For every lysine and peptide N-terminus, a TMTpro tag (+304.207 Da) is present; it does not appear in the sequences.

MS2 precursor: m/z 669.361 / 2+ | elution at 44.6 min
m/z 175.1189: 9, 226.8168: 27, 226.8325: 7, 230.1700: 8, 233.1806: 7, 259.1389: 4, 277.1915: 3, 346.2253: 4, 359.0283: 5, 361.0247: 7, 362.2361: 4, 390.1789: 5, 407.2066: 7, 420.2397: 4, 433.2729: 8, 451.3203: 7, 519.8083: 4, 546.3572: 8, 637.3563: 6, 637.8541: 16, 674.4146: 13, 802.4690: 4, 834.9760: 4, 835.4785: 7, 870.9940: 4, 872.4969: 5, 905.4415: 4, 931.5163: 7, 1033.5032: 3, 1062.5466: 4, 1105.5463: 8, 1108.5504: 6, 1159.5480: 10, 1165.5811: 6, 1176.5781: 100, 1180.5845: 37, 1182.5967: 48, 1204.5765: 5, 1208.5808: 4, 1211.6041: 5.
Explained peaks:
  175.1189 y1+
  407.2066 y3+
  905.4415 y7+
  362.2361 b1+
  433.2729 b2+
  546.3572 b3+
  674.4146 b4+
  802.4690 b5+
  931.5163 b6+
  1062.5466 b7+
  259.1389 y2-NH3+
  390.1789 y3-NH3+
Putative peptide: GALQQEMTR
Certainty: 0.99
Theoretical neutral mass: 1336.7094 Da; Bond coverage: 8 of 8; Order not fixed by the main ion series: none

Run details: Protease used: trypsin. MS/MS acquired on Orbitrap Fusion Lumos.